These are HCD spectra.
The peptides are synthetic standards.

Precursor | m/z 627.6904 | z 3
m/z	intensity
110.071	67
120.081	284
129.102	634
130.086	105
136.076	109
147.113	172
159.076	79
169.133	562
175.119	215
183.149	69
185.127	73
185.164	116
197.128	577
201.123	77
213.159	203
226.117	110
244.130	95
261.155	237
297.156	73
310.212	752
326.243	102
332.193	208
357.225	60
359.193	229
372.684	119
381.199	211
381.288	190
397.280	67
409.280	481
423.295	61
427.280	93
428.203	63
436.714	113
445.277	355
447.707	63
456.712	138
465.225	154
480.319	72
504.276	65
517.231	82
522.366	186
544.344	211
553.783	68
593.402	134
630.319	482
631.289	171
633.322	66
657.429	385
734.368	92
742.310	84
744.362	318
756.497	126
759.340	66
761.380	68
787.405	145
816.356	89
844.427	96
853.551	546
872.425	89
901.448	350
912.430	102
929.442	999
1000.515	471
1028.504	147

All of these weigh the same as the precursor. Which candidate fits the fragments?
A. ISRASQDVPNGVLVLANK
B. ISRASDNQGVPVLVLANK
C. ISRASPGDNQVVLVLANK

Best fit: B

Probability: 99%
Fragment ions: [(929.442, "b9"), (310.212, "internal PVL"), (129.102, "y1-H2O"), (197.128, "internal VP"), (169.133, "internal VP-CO"), (853.551, "y8"), (630.319, "b6"), (409.280, "internal VPVL"), (1000.515, "a10"), (657.429, "y6"), (445.277, "y4"), (901.448, "a9"), (744.362, "b7"), (261.155, "y2"), (544.344, "y5"), (332.193, "y3"), (213.159, "internal VL"), (522.366, "internal PVLVL"), (147.113, "y1"), (465.225, "b9++"), (1028.504, "b10"), (456.712, "b9-NH3++"), (593.402, "internal PVLVLA"), (756.497, "y7"), (372.684, "b7++"), (185.164, "internal VL-CO"), (436.714, "b8++"), (130.086, "y1-NH3"), (326.243, "internal LVL"), (844.427, "a8"), (244.130, "y2-NH3"), (427.280, "y8++"), (872.425, "b8"), (159.076, "internal AS"), (201.123, "b2"), (185.127, "internal LA"), (397.280, "internal LVLA"), (428.203, "b8-NH3++"), (357.225, "b3")]